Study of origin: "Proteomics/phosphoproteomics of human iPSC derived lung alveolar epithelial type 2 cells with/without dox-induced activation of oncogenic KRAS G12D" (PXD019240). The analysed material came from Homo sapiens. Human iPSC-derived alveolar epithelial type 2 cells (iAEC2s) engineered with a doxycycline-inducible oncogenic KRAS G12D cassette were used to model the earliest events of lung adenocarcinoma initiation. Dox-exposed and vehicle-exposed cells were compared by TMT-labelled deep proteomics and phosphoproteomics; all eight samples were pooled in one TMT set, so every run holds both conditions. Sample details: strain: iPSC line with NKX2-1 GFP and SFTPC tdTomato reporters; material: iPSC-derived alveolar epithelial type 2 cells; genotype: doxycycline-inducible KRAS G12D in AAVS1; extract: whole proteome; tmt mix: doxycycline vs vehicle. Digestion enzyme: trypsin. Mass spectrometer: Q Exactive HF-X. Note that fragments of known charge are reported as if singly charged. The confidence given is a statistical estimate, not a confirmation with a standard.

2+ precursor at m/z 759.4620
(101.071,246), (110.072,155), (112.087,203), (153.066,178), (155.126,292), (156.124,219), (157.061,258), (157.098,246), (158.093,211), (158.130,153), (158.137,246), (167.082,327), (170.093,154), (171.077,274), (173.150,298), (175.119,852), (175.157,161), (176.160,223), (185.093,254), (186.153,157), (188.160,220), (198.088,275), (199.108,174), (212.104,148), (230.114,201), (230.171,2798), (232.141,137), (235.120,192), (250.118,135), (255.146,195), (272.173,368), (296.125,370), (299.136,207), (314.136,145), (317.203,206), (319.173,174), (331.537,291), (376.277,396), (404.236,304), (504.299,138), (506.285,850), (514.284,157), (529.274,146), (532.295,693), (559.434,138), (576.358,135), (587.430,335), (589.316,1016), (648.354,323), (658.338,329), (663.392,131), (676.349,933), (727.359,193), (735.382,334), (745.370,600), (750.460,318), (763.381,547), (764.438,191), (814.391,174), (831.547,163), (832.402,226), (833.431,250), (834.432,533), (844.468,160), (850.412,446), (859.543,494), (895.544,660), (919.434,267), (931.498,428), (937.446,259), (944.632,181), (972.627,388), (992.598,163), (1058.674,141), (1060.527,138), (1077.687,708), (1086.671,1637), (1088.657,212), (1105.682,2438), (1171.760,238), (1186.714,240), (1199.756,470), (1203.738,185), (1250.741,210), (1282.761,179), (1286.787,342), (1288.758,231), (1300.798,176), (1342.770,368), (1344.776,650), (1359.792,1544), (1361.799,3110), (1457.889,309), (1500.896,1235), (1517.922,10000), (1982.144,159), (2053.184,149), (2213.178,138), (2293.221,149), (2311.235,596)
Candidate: [TMT6plex]-K[TMT6plex]SGQLNLSGR [90%]
Formula: C59[13C]8H118N18[15N]2O19 | Theoretical neutral mass: 1516.9091 Da | Error: +0.2 ppm | Intensity explained: 40% | Protein: Leucine-rich repeat-containing protein 40 (LRRC40, Q9H9A6) | Location: 37-46 | Observed mass: 1516.909 Da | Order not fixed by the main ion series: G3-Q4
Peaks accounted for:
ion	m/z
imm Q	101.071
imm R-NH3	112.087
y1-NH3	158.093
y1	175.119
cleaved tag	230.171
y2	232.141
y3	319.173
y5-NH3	529.274
a1	559.434
b1	587.430
precursor-H2O++	750.460
a4	831.547
y8	844.468
b4	859.543
y9	931.498
a5	944.632
b5	972.627
a6	1058.674
b6	1086.671
a7	1171.760
b7	1199.756
b8	1286.787
precursor	1517.922